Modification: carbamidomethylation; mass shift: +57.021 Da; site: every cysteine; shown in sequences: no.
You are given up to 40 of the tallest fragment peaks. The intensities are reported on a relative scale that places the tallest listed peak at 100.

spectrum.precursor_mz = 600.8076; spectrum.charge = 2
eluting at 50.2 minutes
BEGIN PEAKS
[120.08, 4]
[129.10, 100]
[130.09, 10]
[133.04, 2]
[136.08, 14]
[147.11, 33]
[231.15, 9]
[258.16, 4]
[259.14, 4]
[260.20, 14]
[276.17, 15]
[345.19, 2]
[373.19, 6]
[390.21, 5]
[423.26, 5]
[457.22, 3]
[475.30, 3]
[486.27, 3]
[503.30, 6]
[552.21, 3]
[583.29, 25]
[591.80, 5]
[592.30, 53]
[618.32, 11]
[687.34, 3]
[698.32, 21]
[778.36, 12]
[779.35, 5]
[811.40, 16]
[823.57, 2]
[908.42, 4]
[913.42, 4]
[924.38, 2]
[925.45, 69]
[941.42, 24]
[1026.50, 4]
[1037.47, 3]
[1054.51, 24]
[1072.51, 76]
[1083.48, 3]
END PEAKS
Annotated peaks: 120.08 -> F immonium; 129.10 -> y1-H2O; 130.09 -> y1-NH3; 133.04 -> C(cam) immonium; 136.08 -> Y immonium; 147.11 -> y1; 258.16 -> b2-H2O; 259.14 -> b2-NH3; 260.20 -> y2; 276.17 -> b2; 373.19 -> b3-NH3; 390.21 -> b3; 423.26 -> y3; 475.30 -> a4; 486.27 -> b4-NH3; 503.30 -> b4; 552.21 -> int IDCY; 583.29 -> y4; 591.80 -> p-H2O 2+; 592.30 -> p-NH3 2+; 618.32 -> b5; 698.32 -> y5; 778.36 -> b6; 811.40 -> y6; 908.42 -> y7-NH3; 913.42 -> a7; 924.38 -> b7-NH3; 925.45 -> y7; 941.42 -> b7; 1037.47 -> b8-NH3; 1054.51 -> b8; 1072.51 -> y8
Rank 1: KFNIDCYLK
ID confidence: near certain, 99%
Competing matches: none
PTMs: only the fixed ones | Molecular formula: C55H85N13O15S | Precursor error: -0.2 ppm | Share of listed intensity explained: 95% | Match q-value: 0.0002

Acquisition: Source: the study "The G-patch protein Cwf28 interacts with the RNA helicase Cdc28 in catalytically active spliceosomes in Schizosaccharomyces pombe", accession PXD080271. The sample comes from Schizosaccharomyces pombe. Conditions of this sample: strain: h- cwf28-TAP::KanMX4; genotype: Cwf28 C-terminally TAP-tagged; material: tandem affinity purification eluate from cells; treatment: bait: Cwf28-TAP; medium: YE + 5S, 32 °C; extract: tandem affinity purification, tryptic digest. Cleavage enzyme: trypsin. For these measurements the instrument was LTQ Orbitrap Elite and fragmentation was done by HCD.